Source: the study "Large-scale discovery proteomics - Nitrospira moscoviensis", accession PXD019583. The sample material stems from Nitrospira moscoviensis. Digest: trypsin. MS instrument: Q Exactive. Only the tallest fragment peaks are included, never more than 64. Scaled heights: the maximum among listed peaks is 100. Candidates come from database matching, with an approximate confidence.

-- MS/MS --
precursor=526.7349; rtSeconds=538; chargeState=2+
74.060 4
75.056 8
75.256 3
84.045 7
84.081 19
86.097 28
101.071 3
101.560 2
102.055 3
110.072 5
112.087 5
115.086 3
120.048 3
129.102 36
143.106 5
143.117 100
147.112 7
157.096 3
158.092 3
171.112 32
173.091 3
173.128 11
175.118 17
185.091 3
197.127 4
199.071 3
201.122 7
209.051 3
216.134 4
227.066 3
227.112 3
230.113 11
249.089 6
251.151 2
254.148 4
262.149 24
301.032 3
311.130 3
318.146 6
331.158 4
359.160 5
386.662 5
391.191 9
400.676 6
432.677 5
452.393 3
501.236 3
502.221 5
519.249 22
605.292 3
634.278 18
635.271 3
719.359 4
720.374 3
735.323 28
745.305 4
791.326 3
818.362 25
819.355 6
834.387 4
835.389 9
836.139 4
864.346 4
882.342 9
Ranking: {"GIM(ox)TDQESR": 0.99}
Modified residues: oxidation on M3
Labelled peaks: 74.060 [immonium T], 84.045 [immonium E-H2O], 86.097 [immonium L/I], 101.071 [immonium Q], 102.055 [immonium E], 112.087 [immonium R-NH3], 143.117 [a2], 158.092 [y1-NH3], 171.112 [b2], 175.118 [y1], 249.089 [internal M(ox)T], 254.148 [b3-CH4SO], 262.149 [y2], 318.146 [b3], 359.160 [y6-H2O++], 391.191 [y3], 432.677 [y7-H2O++], 501.236 [y4-H2O], 502.221 [y4-NH3], 519.249 [y4], 634.278 [y5], 735.323 [y6], 791.326 [b7], 818.362 [y7-CH4SO], 864.346 [y7-H2O]